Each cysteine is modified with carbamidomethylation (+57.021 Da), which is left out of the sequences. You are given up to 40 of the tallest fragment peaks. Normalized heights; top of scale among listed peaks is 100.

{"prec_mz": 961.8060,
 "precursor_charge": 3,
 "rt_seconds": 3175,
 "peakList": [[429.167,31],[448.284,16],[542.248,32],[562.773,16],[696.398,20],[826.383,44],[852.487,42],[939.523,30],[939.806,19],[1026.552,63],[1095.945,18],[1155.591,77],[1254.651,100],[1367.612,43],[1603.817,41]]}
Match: DPSEIPWADLGADYVVESSGVFTTLSK, probable
Mods: none; Chemical formula: C130H195N29O45; Calculated mass: 2882.3862 Da; Intensity explained: 77%; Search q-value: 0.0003; Order not shown by the fragments: D1-E4, P6-D13, Y14-V15, G20-V21, F22-T23, T24-K27
Peak labels: y(12)+ 1254.651 | y(11)+ 1155.591 | y(10)+ 1026.552 | b(13)+ 1367.612 | y(8)+ 852.487 | b(5)+ 542.248 | b(4)+ 429.167 | y(9)+ 939.523 | y(6)+ 696.398 | y(4)+ 448.284

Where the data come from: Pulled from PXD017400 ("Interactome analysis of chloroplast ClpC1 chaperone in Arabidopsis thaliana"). Sampled organism(s): Arabidopsis thaliana. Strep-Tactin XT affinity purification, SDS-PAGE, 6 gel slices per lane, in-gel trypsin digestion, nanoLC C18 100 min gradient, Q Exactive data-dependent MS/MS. Peptides were generated by digestion with trypsin. For these measurements the instrument was Q Exactive.